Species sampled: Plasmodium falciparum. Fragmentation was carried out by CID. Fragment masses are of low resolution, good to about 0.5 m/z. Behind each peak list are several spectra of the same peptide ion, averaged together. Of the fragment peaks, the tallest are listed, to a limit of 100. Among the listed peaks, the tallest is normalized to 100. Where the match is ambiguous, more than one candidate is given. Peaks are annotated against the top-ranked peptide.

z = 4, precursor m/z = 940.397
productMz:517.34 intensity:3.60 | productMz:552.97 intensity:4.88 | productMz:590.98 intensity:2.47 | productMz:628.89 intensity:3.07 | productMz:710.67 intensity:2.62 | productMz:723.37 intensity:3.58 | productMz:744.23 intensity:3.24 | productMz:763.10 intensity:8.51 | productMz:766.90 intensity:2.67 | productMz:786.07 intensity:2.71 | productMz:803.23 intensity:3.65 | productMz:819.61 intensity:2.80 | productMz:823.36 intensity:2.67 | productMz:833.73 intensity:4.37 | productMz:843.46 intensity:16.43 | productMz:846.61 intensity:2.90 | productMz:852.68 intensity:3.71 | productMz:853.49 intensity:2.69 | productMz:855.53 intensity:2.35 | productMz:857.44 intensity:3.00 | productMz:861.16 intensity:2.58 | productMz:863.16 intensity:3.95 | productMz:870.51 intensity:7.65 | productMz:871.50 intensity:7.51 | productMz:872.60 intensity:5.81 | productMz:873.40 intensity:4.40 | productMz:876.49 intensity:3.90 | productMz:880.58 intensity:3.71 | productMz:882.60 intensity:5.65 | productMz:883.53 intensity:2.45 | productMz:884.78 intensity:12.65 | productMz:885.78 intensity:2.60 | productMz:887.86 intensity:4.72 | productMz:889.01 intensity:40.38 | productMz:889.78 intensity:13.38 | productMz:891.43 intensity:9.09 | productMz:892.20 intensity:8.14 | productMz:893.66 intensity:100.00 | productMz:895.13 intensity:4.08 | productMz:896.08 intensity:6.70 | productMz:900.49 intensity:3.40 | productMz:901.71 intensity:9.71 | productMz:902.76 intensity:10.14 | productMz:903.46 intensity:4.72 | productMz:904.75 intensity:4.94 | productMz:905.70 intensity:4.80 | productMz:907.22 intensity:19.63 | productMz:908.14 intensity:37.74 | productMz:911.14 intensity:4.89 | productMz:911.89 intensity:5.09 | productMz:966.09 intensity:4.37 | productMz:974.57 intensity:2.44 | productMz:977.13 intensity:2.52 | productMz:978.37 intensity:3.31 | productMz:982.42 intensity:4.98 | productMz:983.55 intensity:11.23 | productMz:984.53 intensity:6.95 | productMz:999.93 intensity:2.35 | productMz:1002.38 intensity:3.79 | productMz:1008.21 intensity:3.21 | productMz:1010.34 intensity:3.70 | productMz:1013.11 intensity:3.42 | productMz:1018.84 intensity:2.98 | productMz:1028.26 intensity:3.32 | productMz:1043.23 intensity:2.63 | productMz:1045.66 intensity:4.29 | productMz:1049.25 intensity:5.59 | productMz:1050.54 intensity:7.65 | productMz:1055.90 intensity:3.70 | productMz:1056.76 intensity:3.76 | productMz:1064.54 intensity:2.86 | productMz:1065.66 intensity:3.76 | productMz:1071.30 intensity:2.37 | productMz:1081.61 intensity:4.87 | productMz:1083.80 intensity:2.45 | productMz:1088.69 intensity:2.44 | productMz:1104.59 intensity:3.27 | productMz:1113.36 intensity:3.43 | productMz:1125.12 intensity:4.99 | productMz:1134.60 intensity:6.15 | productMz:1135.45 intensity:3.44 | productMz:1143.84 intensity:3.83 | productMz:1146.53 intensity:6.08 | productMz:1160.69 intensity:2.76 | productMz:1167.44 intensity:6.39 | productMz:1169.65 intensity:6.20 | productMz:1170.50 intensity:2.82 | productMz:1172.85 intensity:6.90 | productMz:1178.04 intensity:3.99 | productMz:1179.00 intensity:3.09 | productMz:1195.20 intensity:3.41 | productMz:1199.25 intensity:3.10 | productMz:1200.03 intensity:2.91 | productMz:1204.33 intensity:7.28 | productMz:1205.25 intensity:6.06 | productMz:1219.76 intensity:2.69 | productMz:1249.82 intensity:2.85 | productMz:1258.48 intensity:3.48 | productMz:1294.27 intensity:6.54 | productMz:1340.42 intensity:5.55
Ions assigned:
mz,ion
893.66,y24-H3PO4+++
884.78,y16++
983.55,b8
763.10,y21+++
870.51,b7
984.53,b8 13C
1146.53,b9
517.34,y4
723.37,b6
1104.59,y10
Suggested sequence: [Acetyl]-SNNHNNFIYC[Carbamidomethyl]S[Phospho]GTEDDHVNNAETGGKEDEKLK
Chance of being right: 60%
Not ruled out: [Acetyl]-SNNHNNFIYC[Carbamidomethyl]SGT[Phospho]EDDHVNNAETGGKEDEKLK, probability 40%
The fragments leave the site open.